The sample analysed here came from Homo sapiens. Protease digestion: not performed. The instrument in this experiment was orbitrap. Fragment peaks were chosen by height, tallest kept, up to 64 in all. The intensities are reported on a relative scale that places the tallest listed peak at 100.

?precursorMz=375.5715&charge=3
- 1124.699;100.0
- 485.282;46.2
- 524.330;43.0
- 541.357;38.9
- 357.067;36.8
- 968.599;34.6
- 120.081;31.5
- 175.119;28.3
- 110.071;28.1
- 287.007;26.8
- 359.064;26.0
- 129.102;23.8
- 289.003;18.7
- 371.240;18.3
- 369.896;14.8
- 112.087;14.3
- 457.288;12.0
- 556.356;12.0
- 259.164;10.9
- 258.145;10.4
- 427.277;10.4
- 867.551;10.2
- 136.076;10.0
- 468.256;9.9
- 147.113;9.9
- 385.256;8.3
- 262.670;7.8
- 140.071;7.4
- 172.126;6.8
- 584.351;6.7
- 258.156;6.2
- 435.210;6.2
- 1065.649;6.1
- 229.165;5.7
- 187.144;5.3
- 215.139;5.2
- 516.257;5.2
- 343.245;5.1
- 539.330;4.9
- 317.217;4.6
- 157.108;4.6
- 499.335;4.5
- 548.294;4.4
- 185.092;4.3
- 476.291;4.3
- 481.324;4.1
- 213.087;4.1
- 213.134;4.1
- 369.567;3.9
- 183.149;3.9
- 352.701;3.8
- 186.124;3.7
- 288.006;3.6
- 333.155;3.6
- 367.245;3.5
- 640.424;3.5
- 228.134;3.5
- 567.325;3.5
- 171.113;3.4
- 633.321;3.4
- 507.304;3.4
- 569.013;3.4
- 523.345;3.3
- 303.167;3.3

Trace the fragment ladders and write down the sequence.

Precursor m/z = 375.5715, charge = 3+, neutral mass = 1123.693 Da.

Stepping through the y ions from the C-terminus, beginning from water plus a proton (19.018):
y1 175.119: +156.101 = R
y 541.357: +366.238 = a gap, left open
y 640.424: +99.067 = V
y 867.551: +227.127 = a gap consistent with A + R, or L/I + N, or Q + V
y 968.599: +101.048 = T
Interval from the last y ion to the full peptide (MH+): 156.10 = R

b ions in order from the N-terminus, measured from a proton (1.007):
b2 258.156: +257.149 = a gap consistent with E + K, or R + T
b3 371.240: +113.084 = L/I
b4 485.282: +114.042 = N
b5 584.351: +99.069 = V

Putting the steps together: RTLNV[366.238 Da]R. This is not a full sequence. L is written for L/I.

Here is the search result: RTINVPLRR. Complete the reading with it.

Gap 366.238 -> PLR (366.238)
The peptide's calculated mass is 1123.694 Da.

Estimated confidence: firm
Peak labels: y1 at 175.119 | y4 at 541.357 | y5 at 640.424 | y7 at 867.551 | y8 at 968.599 | b2 at 258.156 | b3 at 371.240 | b3^2 at 186.124 | b4 at 485.282 | b5 at 584.351 | y1-18 at 157.108 | y3-17 at 427.277 | y4-18 at 523.345 | y4-17 at 524.330 | y4-17^2 at 262.670 | y8-17^2 at 476.291 | b4-17 at 468.256 | b5-17 at 567.325 | a3 at 343.245 | a4 at 457.288 | a5 at 556.356 | precursor-18^3 at 369.567 | precursor-17^3 at 369.896 | precursor at 1124.699 | int(PLR) at 367.245 | imm(R-17) at 112.087